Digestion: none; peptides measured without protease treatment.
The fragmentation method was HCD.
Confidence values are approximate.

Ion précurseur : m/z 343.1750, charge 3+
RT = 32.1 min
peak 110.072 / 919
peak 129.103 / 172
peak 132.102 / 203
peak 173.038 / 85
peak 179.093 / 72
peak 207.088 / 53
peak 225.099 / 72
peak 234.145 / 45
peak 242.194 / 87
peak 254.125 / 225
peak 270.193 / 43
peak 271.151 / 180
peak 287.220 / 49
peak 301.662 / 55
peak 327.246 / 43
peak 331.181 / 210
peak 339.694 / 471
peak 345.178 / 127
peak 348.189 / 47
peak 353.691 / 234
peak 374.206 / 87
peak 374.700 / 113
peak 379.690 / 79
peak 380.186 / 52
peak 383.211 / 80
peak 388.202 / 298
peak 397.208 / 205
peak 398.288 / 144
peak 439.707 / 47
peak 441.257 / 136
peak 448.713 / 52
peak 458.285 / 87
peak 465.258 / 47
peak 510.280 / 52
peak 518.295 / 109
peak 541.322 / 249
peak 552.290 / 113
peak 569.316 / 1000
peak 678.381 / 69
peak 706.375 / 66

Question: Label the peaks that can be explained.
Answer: 132.102 = y1, 271.151 = b2, 441.257 = b4, 569.316 = b5, 706.375 = b6, 353.691 = b6++, 397.208 = b7++, 448.713 = b8++, 254.125 = b2-NH3, 552.290 = b5-NH3, 345.178 = b6-NH3++, 388.202 = b7-H2O++, 439.707 = b8-H2O++, 541.322 = a5, 678.381 = a6, 207.088 = int HS-H2O, 225.099 = int HS, 270.193 = int RL, 110.072 = immonium H

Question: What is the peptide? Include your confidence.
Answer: NRLGQHSCL (almost certain)

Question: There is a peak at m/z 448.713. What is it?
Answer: The annotation at m/z 448.713 is b8++, which stands for the first 8 residues (NRLGQHSC), charge 2+.

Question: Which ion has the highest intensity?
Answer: m/z 569.316 is due to b5, that is, the first 5 residues (NRLGQ), charge 1+.

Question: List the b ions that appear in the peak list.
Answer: b2, b4, b5, b6, b7 and b8.